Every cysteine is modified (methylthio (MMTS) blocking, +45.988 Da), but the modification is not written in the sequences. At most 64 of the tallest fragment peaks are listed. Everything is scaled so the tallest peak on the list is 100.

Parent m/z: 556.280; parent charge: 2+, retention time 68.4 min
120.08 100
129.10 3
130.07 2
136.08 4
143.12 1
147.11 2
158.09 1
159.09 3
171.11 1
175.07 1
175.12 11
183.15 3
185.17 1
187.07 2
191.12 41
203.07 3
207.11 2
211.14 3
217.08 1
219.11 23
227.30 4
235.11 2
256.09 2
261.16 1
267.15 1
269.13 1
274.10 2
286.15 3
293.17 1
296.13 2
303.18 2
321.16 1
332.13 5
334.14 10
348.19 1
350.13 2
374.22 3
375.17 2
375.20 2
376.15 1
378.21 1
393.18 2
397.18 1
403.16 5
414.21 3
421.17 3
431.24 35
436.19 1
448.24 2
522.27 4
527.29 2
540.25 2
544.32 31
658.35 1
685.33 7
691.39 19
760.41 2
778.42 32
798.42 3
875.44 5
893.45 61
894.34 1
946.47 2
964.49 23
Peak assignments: 175.12 [y1 +R], 303.18 [y2 +Q], 374.22 [y3 +A], 431.24 [y4 +G], 544.32 [y5 +L], 691.39 [y6 +F], 778.42 [y7 +S], 893.45 [y8 +D], 964.49 [y9 +A], 219.11 [b2 +FA], 334.14 [b3 +D], 421.17 [b4 +S], 158.09 [y1-NH3], 286.15 [y2-NH3], 414.21 [y4-NH3], 527.29 [y5-NH3], 760.41 [y7-H2O], 875.44 [y8-H2O], 946.47 [y9-H2O], 403.16 [b4-H2O], 191.12 [a2], 393.18 [a4], 143.12 [LG-CO internal], 171.11 [LG internal], 175.07 [DS-CO internal], 187.07 [AD internal], 203.07 [DS internal], 207.11 [SF-CO internal], 235.11 [SF internal], 256.09 [ADS-H2O internal], 261.16 [FL internal], 274.10 [ADS internal], 332.13 [DSF-H2O internal], 348.19 [SFL internal], 350.13 [DSF internal], 120.08 [immonium F]
Plausible peptides:
  FADSFLGAQR (prob. 99%)
Modifications: none
Bond coverage: 9 of 9
Termini: one end was not made by the enzyme

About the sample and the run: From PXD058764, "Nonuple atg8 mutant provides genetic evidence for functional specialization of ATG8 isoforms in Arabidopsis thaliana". In terms of species, the sample is from Arabidopsis thaliana. Experimental condition: strain: Col-0; material: seedlings, 7-day-old; extract: streptavidin pull-down of biotinylated proteins, on-bead trypsin digest. Peptides were produced with trypsin as the protease. MS2 spectra: HCD, acquired on Orbitrap Exploris 480.